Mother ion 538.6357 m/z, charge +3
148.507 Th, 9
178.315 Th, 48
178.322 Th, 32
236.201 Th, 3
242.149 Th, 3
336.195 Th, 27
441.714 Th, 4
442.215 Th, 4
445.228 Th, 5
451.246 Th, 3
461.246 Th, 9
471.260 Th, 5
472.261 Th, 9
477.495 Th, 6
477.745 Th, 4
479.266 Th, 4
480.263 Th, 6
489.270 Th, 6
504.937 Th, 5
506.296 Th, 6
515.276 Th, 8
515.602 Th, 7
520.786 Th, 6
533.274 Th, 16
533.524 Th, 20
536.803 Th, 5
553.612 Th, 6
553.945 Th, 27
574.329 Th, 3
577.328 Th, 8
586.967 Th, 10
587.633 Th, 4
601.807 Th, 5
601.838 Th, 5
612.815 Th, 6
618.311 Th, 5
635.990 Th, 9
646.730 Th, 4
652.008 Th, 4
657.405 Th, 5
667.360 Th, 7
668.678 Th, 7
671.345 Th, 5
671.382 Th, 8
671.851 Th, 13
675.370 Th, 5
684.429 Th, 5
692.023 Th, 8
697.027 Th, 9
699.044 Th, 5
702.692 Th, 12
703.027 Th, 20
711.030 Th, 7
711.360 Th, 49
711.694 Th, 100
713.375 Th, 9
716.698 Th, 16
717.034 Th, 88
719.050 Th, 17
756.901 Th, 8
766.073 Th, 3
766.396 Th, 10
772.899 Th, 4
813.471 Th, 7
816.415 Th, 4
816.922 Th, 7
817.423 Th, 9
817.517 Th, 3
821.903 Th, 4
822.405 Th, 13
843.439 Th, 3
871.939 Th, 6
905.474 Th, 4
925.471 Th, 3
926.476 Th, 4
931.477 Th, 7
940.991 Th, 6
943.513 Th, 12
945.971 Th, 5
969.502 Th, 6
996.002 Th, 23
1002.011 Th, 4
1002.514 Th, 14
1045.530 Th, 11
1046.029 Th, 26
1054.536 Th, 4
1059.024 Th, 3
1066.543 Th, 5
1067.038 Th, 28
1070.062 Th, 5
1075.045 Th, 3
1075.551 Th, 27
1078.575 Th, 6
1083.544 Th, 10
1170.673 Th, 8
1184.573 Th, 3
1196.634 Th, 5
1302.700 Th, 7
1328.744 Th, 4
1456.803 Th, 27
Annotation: 461.246 y4+; 574.329 y5+ +I; 671.382 y6+ +P; 336.195 y6++; 1302.700 y11+; 445.228 z4+; 931.477 z8+; 943.513 b8+; 684.429 c6+; 813.471 c7+ +E; 1170.673 c10+ +FPI; 1328.744 c12+ +AS; 1456.803 c13+ +Q
Candidate sequences:
1. TPILIEEFPIASQR [90%]
Monoisotopic mass: 1612.8825 Da; Share of listed intensity explained: 12%; Cleavages seen: 8 of 13; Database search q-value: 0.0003; Residues whose order the peaks leave open: T1-I3, L4-E6, A11-S12

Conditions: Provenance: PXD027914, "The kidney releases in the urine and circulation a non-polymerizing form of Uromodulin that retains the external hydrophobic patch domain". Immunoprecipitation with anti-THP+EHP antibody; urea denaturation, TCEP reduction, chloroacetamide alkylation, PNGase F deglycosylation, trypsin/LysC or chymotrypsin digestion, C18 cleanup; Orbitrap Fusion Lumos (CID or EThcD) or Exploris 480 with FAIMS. The sample: organism: Homo sapiens; method: Orbitrap Fusion Lumos, trypsin digest, EThcD. Protein cleavage by trypsin. Fragmentation type: EThcD.